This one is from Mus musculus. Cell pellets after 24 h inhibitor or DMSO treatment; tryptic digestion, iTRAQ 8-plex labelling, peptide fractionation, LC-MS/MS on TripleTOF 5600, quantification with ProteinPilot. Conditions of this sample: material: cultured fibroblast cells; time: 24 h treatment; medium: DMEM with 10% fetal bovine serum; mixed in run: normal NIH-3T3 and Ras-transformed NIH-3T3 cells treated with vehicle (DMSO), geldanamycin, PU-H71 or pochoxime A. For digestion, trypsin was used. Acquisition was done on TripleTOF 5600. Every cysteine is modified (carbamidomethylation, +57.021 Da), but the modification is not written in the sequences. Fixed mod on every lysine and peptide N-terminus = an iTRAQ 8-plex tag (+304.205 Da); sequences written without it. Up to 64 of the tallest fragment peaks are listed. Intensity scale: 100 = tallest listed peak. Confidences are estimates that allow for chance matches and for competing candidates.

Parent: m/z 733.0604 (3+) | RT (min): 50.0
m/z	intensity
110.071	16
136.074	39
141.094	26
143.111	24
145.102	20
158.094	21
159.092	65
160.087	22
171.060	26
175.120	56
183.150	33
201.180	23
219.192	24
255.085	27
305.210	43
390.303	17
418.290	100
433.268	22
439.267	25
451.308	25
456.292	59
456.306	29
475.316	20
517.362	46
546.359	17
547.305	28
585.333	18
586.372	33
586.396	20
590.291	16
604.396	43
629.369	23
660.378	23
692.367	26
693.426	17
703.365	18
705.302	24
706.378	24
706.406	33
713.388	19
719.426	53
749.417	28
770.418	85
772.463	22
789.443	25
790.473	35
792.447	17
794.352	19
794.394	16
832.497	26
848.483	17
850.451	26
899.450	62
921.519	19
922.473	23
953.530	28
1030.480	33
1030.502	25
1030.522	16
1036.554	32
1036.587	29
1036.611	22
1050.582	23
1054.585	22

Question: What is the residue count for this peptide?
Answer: It has 16 residues.

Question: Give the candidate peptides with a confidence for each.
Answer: LVSWYTLMEGQEPIAR
Reliability: 0.99

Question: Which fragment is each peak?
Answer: 418.29 b1; 770.42 y7; 159.09 Imm-W; 899.45 y8; 456.29 y4; 175.12 y1; 517.36 b2; 305.21 intact tag; 604.40 b3; 136.07 Imm-Y; 790.47 b4; 1036.59 b6-H2O; 953.53 b5; 439.27 y4-NH3; 1030.50 y9; 772.46 b4-H2O; 1054.59 b6; 158.09 y1-NH3; 586.40 b3-H2O; 713.39 y6; 585.33 y5; 390.30 a1